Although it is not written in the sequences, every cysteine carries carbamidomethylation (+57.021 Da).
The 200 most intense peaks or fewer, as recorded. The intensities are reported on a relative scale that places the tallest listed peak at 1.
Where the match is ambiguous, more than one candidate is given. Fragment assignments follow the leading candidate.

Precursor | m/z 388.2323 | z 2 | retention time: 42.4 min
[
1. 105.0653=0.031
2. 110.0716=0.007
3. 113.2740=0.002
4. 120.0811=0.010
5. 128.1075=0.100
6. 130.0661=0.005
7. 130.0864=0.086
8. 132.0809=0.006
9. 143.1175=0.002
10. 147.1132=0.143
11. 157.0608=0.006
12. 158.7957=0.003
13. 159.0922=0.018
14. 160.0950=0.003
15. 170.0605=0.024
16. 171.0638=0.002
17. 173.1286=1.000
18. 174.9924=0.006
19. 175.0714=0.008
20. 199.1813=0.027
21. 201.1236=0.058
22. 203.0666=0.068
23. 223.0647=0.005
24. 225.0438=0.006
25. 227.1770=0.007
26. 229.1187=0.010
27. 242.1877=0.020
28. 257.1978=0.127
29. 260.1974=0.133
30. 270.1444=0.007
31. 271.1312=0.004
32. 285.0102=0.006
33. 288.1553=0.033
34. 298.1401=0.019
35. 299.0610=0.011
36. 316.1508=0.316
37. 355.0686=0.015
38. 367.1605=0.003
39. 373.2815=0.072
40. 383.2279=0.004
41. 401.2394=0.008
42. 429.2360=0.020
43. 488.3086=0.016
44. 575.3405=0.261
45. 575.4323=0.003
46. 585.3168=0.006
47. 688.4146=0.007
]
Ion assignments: [(130.0864, "y1-NH3"), (147.1132, "y1"), (173.1286, "a2"), (175.0714, "internal SD-CO"), (199.1813, "internal LL-CO"), (201.1236, "b2"), (203.0666, "internal SD"), (227.1770, "internal LL"), (229.1187, "internal DL"), (242.1877, "y2-H2O"), (260.1974, "y2"), (270.1444, "b3-H2O"), (288.1553, "b3"), (298.1401, "internal ISD-H2O"), (316.1508, "internal ISD"), (373.2815, "y3"), (429.2360, "internal ISDL"), (488.3086, "y4"), (575.3405, "y5")]
Top candidate: SISDLLK
Est. probability: 0.75
Also possible: VTSDILK (prob. 0.25)
Measured neutral mass: 774.450 Da

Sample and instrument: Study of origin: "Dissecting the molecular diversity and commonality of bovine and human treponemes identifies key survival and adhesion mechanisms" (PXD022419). Enzymatic digestion was performed using trypsin. The experiment used Q Exactive as its mass spectrometer.